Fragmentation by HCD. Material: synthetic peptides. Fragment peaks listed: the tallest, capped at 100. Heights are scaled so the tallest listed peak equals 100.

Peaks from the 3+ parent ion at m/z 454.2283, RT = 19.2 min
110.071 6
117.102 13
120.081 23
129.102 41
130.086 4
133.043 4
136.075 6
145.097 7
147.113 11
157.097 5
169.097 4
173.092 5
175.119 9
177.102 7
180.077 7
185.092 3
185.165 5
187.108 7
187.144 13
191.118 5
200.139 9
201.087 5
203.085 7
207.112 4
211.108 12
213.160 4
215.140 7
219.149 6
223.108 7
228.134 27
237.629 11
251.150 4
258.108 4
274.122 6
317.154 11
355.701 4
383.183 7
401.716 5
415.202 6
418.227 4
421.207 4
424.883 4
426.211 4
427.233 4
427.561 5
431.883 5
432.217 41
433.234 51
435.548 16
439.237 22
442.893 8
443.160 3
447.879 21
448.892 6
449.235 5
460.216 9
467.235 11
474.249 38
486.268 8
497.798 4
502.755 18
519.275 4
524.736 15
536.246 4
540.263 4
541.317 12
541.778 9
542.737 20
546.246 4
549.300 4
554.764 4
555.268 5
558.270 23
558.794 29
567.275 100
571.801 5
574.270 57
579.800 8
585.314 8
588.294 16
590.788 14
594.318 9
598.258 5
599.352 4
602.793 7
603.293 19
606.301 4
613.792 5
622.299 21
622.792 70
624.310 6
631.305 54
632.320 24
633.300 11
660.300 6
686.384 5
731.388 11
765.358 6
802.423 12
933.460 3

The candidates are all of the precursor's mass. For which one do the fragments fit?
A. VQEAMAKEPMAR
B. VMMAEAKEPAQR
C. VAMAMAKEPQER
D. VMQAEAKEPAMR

VQEAMAKEPMAR, labeled A.

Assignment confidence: secure
Fragment annotation: 175.12: y1, 474.25: y4, 237.63: y4^2+, 603.29: y5, 731.39: y6, 802.42: y7, 401.72: y7^2+, 933.46: y8, 467.24: y8^2+, 502.76: y9^2+, 567.28: y10^2+, 631.31: y11^2+, 421.21: y11^3+, 228.13: b2, 558.27: b10^2+, 622.30: y11-18^2+, 622.79: y11-17^2+, 211.11: b2-17, 200.14: a2, 274.12: int. AMA